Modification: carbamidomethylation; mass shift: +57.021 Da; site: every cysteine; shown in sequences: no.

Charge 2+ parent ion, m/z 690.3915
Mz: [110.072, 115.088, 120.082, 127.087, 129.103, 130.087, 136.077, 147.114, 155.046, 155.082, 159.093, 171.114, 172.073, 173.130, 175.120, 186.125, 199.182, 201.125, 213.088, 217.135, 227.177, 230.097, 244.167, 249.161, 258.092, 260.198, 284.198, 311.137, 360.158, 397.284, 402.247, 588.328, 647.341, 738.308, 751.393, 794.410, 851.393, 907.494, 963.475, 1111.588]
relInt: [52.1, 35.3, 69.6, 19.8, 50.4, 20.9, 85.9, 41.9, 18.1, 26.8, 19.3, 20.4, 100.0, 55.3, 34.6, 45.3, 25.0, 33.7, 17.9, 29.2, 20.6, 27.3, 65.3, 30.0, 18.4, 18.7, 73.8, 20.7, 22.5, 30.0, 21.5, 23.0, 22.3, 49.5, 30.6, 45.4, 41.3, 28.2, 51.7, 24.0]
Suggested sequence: TGPFDVGVHLLPK
Confidence in the match: 60%
Interpreted peaks:
120.082: Imm-F
244.167: y2
110.072: Imm-H
129.103: y1-H2O
147.114: y1
130.087: y1-NH3
Likely co-fragmented peptide: DLQDHEIPCPDYWGGIR/3 at m/z 690.99, with y1 175.120, y4 402.247, y5 588.328, b6 738.308, y6 751.393, b7 851.393

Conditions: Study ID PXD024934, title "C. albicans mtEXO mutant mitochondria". The sample was obtained from Candida albicans. Sample conditions: material: isolated mitochondria; extract: FASP trypsin digest. Digestion enzyme: trypsin. The mass spectrometer used was LTQ Orbitrap Elite, with HCD as the fragmentation method.